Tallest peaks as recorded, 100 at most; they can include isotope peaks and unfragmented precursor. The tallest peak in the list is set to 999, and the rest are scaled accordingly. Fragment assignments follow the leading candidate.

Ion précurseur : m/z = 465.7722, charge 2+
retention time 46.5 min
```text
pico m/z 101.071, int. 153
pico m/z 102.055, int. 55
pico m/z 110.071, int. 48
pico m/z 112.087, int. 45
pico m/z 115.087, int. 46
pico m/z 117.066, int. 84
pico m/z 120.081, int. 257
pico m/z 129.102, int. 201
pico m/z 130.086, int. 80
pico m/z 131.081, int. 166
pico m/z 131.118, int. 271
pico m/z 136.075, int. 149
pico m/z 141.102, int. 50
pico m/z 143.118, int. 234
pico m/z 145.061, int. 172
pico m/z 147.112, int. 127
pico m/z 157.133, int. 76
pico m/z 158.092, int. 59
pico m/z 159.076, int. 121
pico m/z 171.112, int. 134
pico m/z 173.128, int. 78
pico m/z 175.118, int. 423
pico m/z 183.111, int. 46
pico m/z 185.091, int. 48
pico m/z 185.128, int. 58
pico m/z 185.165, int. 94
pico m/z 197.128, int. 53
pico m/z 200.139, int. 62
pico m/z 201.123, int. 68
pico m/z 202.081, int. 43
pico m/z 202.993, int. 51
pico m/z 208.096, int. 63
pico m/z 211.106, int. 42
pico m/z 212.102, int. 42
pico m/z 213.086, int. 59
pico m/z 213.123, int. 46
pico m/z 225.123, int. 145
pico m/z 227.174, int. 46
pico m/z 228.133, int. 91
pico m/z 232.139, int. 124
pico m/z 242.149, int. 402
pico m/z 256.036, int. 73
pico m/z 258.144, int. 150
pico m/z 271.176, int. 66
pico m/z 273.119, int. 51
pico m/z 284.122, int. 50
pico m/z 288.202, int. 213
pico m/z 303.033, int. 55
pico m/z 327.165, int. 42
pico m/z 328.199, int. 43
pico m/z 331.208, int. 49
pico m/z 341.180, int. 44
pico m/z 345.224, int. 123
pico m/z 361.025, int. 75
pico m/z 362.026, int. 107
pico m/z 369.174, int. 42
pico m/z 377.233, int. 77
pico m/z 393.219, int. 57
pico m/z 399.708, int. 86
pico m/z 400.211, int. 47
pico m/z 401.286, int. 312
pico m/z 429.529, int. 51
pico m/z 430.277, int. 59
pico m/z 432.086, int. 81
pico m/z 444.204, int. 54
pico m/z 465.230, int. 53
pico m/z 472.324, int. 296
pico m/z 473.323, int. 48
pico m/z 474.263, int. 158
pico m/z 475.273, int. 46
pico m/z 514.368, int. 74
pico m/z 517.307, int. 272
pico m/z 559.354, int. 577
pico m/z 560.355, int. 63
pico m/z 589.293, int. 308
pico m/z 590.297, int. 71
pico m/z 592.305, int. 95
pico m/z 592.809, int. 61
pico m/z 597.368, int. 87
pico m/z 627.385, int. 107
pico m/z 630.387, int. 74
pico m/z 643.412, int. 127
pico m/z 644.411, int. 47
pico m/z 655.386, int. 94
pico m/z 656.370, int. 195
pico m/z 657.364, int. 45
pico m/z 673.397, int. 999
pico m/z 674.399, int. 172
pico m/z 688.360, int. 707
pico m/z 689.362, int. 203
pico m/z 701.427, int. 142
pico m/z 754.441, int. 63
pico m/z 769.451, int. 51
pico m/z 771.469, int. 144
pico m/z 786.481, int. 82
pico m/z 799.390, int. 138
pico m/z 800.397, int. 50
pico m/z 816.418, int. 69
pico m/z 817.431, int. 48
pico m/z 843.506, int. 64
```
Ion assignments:
mz,ion
175.118,y1+
288.202,y2+
401.286,y3+
472.324,y4+
559.354,y5+
673.397,y6+
786.481,y7+
843.506,y8+
145.061,b2+
258.144,b3+
158.092,y1-NH3+
271.176,y2-NH3+
655.386,y6-H2O+
656.370,y6-NH3+
328.199,y6-H2O++
769.451,y7-NH3+
117.066,a2+
273.119,internal NSA
112.087,imm(R-NH3)
473.323,y4+ isotope
560.355,y5+ isotope
674.399,y6+ isotope
Sequences that fit:
  SGLNSAIIR | almost certain
Mods: none
Formula: C39H71N13O13
Mass error: +0.4 ppm
Bonds covered: 8 of 8
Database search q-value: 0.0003
From protein: Vesicle-fusing ATPase (AXG93_1847s1450, A0A176VH70)
Species: Marchantia polymorpha
Precursor neutral mass: 929.530 Da
Probably mixed in: LQVDEIGR, charge 2, m/z 465.26; its peaks: y2+ 232.139, b2+ 242.149, y3+ 345.224, y4+ 474.263, y5+ 589.293, y6+ 688.360, y7+ 816.418

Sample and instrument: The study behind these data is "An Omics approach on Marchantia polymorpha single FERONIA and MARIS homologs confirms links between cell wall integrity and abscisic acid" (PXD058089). The sample derives from Marchantia polymorpha. Experimental condition: run type: fraction series; material: thallus with rhizoids; pooled conditions: Tak-1, Tak-2, Mpfer-1, Mpmri-1; extract: strong cation exchange fractionation; fraction: SCX fraction 6. The digestion used trypsin. Instrument: Q Exactive Plus; fragmentation: HCD.